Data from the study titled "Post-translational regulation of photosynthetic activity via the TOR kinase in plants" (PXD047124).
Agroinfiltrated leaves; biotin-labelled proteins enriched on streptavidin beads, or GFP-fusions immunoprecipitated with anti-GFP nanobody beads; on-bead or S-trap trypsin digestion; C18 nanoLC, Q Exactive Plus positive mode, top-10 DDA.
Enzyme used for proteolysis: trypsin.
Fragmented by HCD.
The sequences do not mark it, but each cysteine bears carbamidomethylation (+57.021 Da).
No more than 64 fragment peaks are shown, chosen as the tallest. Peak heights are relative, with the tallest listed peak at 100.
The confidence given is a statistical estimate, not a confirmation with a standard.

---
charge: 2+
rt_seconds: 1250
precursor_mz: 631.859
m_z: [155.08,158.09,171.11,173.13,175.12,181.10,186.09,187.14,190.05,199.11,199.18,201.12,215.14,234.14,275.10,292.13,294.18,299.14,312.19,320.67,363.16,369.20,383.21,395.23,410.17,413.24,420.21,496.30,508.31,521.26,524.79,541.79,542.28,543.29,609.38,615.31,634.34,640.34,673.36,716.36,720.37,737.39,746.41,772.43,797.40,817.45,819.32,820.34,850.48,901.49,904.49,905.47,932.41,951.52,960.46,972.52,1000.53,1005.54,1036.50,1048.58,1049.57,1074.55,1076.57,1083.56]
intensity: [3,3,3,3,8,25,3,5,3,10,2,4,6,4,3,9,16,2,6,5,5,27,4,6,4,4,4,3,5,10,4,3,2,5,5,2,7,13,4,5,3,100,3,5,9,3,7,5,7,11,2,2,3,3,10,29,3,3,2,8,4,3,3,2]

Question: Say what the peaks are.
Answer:
y1	175.12
y5	543.29
y6	640.34
y6^2	320.67
y7	737.39
y7^2	369.20
y8	850.48
y9	951.52
y10	1048.58
y10^2	524.79
b2	215.14
b3	312.19
b4	413.24
y1-NH3	158.09
y7-NH3	720.37
b3-H2O	294.18
b4-H2O	395.23
b5-H2O	508.31
a2	187.14
TP-CO internal	171.11
TP-H2O internal	181.10
TP internal	199.11

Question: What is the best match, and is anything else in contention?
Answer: ITPTLPPPPSSR
Estimated probability: 0.99
Looks chimeric with: YQAYELIHAR [z=2] - b2 292.13, b3 363.16, y3 383.21, y4 496.30, y5 609.38, y7 901.49, y8 972.52